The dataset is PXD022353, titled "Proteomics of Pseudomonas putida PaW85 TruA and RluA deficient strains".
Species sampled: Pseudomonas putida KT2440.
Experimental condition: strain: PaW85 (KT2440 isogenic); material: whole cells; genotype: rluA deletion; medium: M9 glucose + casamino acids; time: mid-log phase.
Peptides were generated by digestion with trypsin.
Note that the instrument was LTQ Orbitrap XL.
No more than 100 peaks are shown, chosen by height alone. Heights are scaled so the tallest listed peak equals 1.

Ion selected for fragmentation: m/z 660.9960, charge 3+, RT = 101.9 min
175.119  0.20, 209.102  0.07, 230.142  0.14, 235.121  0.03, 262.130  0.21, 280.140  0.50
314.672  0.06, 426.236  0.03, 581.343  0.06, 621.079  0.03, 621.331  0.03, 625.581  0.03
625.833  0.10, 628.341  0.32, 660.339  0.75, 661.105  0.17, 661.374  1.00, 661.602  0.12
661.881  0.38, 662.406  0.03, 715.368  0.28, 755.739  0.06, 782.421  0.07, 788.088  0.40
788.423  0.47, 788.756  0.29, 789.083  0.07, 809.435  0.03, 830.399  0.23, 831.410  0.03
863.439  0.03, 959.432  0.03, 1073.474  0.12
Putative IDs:
* APNAKVPMVNEDSPINER - 0.65
* APNAKVPMVNEDSPLNER - 0.20
Measured neutral mass: 1979.966 Da
Peak annotations (first sequence): y5 628.341, y6 715.368, y7 830.399, y1 175.119, y9 1073.474, y5^2 314.672, b6 581.343, y8 959.432, b8 809.435, y7 M+1 831.410